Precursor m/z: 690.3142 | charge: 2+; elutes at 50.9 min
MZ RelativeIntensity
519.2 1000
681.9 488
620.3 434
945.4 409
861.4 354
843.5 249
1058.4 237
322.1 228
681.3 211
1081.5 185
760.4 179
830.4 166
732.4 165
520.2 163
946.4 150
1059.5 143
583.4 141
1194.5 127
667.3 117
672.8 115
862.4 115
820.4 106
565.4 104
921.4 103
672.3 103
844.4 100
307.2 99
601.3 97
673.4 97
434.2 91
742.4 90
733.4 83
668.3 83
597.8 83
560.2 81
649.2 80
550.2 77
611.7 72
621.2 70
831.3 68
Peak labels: 307.2 is y2 | 519.2 is y4 | 620.3 is y5 | 733.4 is y6 | 820.4 is y7 | 921.4 is y8 | 1081.5 is y9 | 1194.5 is y10 | 597.8 is y10 2+ | 560.2 is b5 | 760.4 is b7 | 861.4 is b8 | 742.4 is b7-H2O | 843.5 is b8-H2O | 681.3 is precursor-H2O 2+ | 520.2 is y4 iso1 | 621.2 is y5 iso1 | 862.4 is b8 iso1
Peptide: GQLC[Carbamidomethyl]TSLTPDC[Carbamidomethyl]K
Estimated confidence: high
Other contenders: nothing close
Formula: C55H94N16O21S2 | Calculated mass: 1378.6221 Da | Cleavages seen: 8 of 11 | Protein: AMP-dependent synthetase/ligase domain-containing protein (AB1Y20_017771, A0AB34JMP8) | Species: Prymnesium parvum

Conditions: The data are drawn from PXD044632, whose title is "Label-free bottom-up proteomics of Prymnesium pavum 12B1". The material is from Prymnesium parvum. Recorded for this sample: strain: 12B1; material: lyophilized cell pellet; extract: tryptic peptides (urea/SDS lysate). Peptides were generated by digestion with trypsin. The spectra come from Orbitrap Fusion, and fragmentation was by CID. Low-resolution MS/MS; allow 0.5 m/z on fragment masses.